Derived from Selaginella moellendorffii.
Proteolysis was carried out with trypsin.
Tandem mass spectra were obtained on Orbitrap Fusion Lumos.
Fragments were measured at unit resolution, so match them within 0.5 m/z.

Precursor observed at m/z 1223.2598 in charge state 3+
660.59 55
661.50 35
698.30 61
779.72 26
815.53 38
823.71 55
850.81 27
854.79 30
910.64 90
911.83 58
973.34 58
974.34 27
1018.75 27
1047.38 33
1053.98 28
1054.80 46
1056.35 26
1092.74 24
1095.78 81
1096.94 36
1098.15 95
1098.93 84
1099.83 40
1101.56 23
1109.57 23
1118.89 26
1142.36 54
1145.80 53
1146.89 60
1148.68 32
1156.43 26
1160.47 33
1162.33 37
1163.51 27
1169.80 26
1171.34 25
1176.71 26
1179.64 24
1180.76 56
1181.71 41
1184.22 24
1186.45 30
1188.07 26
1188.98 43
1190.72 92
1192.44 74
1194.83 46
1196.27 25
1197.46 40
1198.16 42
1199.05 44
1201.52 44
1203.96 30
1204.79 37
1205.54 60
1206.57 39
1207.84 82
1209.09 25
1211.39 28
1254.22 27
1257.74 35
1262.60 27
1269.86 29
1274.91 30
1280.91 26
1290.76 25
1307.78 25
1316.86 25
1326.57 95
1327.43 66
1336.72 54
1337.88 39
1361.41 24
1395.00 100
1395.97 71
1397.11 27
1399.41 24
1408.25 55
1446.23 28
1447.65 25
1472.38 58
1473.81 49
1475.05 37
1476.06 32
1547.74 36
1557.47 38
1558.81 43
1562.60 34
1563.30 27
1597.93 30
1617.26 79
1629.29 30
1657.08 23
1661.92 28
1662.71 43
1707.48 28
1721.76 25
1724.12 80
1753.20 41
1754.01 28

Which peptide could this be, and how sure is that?
ILPITSTGAYGAEAQSYGTSAAYGGGQGQSYGQQTVK (confidence 99%)

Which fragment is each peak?
660.59,y6
823.71,y7
910.64,y8
1095.78,y10
1280.91,y12
1337.88,y13
1395.00,y14
779.72,y15²⁺
850.81,y17²⁺
973.34,y20²⁺
1054.80,y21²⁺
1098.15,y22²⁺
1162.33,y23²⁺
1326.57,y27²⁺
1721.76,y35²⁺
854.79,b9
1145.80,b12
1274.91,b13
1724.12,b17
1056.35,b22²⁺
1194.83,b25²⁺
911.83,y8 iso1
1096.94,y10 iso1
1395.97,y14 iso1

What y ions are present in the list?
y6, y7, y8, y10, y12, y13, y14, y15, y17, y20, y21, y22, y23, y27 and y35.

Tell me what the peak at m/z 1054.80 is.
m/z 1054.80 corresponds to y21²⁺, i.e. the last 21 residues (YGTSAAYGGGQGQSYGQQTVK), charge 2+.

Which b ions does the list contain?
b9, b12, b13, b17, b22 and b25.